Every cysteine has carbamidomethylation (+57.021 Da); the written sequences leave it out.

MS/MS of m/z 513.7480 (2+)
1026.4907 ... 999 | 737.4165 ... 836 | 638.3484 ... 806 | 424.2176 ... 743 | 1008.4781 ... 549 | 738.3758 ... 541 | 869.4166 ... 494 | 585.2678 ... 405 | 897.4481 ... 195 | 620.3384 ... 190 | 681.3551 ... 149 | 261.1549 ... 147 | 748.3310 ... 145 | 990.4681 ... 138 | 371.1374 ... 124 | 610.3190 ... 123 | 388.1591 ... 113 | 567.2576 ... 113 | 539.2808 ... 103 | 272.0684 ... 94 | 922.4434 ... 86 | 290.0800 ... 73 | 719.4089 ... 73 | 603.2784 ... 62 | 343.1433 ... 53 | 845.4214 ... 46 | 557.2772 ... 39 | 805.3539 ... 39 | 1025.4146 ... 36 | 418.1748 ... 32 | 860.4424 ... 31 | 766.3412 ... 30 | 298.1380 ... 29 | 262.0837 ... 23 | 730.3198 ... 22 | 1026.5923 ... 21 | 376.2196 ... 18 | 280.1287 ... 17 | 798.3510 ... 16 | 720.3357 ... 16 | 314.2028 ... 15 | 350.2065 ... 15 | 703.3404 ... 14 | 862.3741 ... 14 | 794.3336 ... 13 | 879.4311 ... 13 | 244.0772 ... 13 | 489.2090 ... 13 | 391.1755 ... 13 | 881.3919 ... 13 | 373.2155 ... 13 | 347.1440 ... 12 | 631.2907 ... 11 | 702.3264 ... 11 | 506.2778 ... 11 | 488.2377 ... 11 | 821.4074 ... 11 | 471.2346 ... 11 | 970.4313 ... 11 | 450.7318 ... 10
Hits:
- ECVK(hib)YGGK (0.90)
Modifications: hydroxyisobutyrylation on K4
Theoretical neutral mass: 1025.4852 Da
Error: -3.6 ppm
Matched intensity: 59%
Bonds covered: 5 of 7
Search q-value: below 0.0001
Precursor neutral mass: 1025.481 Da
Peak labels: 261.1549 -> y3, 262.0837 -> a2, 272.0684 -> b2-18, 290.0800 -> b2, 371.1374 -> b3-18, 424.2176 -> y4, 585.2678 -> b4-18, 603.2784 -> b4, 638.3484 -> y5, 737.4165 -> y6, 748.3310 -> b5-18, 766.3412 -> b5, 805.3539 -> b6-18, 862.3741 -> b7-18, 897.4481 -> y7, 1026.4907 -> p

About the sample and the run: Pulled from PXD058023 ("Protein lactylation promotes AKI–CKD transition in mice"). The sample was obtained from Mus musculus. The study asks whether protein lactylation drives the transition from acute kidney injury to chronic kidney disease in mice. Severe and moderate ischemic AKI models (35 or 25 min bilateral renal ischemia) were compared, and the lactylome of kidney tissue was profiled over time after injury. Experimental condition: material: kidney. Digestion enzyme: trypsin. MS instrument: timsTOF Pro. Fragments with a clear isotope pattern were recalculated as singly charged ions.